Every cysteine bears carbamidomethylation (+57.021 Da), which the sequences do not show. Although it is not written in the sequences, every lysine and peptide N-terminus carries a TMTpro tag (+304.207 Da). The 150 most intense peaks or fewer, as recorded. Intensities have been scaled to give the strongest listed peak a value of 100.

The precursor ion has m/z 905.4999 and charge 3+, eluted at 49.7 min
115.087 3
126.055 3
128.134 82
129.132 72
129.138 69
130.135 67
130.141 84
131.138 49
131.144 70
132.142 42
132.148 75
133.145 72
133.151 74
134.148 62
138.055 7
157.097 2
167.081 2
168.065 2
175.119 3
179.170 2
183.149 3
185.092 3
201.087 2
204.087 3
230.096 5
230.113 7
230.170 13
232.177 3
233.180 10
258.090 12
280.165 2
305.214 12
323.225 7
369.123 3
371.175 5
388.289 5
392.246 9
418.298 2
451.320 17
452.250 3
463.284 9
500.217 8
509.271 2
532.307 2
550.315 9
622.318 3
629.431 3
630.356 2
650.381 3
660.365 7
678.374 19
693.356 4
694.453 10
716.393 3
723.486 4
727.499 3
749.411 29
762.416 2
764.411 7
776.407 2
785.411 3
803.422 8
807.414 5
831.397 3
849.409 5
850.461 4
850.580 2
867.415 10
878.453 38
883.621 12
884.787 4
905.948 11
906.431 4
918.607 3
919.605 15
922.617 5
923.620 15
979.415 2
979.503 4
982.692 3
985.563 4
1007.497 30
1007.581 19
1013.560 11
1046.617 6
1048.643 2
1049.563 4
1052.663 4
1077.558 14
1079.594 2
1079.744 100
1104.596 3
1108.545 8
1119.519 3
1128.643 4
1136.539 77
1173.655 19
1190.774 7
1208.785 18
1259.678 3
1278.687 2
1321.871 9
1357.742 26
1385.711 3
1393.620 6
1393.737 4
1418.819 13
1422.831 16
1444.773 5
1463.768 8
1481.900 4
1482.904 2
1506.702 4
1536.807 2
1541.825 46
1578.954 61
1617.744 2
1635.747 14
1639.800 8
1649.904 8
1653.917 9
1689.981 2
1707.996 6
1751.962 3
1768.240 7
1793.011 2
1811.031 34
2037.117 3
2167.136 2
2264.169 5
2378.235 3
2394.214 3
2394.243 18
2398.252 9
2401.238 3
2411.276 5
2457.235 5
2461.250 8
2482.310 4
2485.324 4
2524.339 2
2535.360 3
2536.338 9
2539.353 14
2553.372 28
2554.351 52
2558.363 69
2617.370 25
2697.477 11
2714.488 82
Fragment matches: y1 451.320 | y2 883.621 | y3 982.692 | y4 1079.744 | y5 1208.785 | y6 1321.871 | y7 1481.900 | y8 1578.954 | y9 1707.996 | y12 2037.117 | b1 392.246 | b2 463.284 | b3 550.315 | b4 678.374 | b5 749.411 | b6 878.453 | b7 1007.497 | b8 1136.539 | b10 1393.620 | b11 1506.702 | b12 1635.747 | b15 2264.169 | y5-H2O 1190.774 | y9-H2O 1689.981 | b3-H2O 532.307 | b4-H2O 660.365 | b8-NH3 1119.519 | b12-H2O 1617.744 | a4 650.381 | a6 850.461 | a7 979.503 | a8 1108.545 | p²⁺ 1357.742 | p 2714.488 | int(PCL) 371.175 | int(EPCL) 500.217 | int(PVK) 629.431 | whole tag 305.214 | tag reporter 128.134 | tag reporter 129.132 | tag reporter 129.138 | tag reporter 130.135 | tag reporter 130.141 | tag reporter 131.138 | tag reporter 131.144 | tag reporter 132.142 | tag reporter 132.148 | tag reporter 133.145 | tag reporter 133.151 | tag reporter 134.148 | y7 iso1 1482.904
First choice: SASQAEEEPCLEPVKK, confident
Theoretical neutral mass: 2713.4778 Da; Error: +0.0 ppm; Order taken from the database: none

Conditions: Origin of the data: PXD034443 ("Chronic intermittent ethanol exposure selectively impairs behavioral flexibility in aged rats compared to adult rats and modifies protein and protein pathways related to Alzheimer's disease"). The sample comes from Rattus norvegicus. Recorded for this sample: material: hippocampus; time: aged (70 weeks old at start); tmt mix: ethanol gavage and water gavage rats; fraction: 20. Proteins were subjected to digestion with trypsin. Mass spectrometer: Q Exactive HF.